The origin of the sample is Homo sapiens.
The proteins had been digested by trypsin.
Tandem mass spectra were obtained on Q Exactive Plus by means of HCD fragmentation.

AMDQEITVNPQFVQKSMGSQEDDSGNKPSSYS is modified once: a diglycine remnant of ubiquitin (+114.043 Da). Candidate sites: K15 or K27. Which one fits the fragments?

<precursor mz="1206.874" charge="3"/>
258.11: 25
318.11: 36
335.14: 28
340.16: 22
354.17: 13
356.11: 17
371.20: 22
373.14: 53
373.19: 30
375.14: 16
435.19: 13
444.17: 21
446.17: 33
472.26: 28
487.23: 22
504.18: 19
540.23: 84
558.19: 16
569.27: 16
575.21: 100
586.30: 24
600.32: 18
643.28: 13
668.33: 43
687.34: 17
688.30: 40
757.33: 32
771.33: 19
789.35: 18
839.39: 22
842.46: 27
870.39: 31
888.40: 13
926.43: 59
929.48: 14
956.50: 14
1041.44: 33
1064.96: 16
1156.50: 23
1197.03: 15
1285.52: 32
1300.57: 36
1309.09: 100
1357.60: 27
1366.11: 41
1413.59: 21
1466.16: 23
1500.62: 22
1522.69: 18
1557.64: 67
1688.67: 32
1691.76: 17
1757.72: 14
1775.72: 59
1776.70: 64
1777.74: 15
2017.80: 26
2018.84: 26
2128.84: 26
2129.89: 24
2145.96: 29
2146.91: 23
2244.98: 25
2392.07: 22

ion(s): y9 at 926.43, y15 at 1557.64 and y17 at 1775.72 | fits: K15 | does not fit: K27. The site is K15: AMDQEITVNPQFVQK(gg)SMGSQEDDSGNKPSSYS.

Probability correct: 0.99
Labelled peaks: 540.23 (y5), 668.33 (y6), 839.39 (y8), 926.43 (y9), 1041.44 (y10), 1285.52 (y12), 1413.59 (y13), 1500.62 (y14), 1557.64 (y15), 1688.67 (y16), 1775.72 (y17), 2244.98 (y20), 2392.07 (y21), 1309.09 (y23 2+), 1366.11 (y24 2+), 1466.16 (y26 2+), 1522.69 (y27 2+), 318.11 (b3), 446.17 (b4), 575.21 (b5), 688.30 (b6), 789.35 (b7), 1757.72 (y17-H2O), 1064.96 (y19-NH3 2+), 1300.57 (y23-NH3 2+), 558.19 (b5-NH3), 771.33 (b7-H2O), 870.39 (b8-H2O), 1357.60 (b12-NH3), 258.11 (int QE), 340.16 (int NPQ), 371.20 (int QEI), 373.14 (int DQE), 373.19 (int PQF), 375.14 (int MDQ), 435.19 (int PSSY), 472.26 (int PQFV), 487.23 (int NPQF), 504.18 (int MDQE), 600.32 (int PQFVQ), 842.46 (int PQFVQK(gg))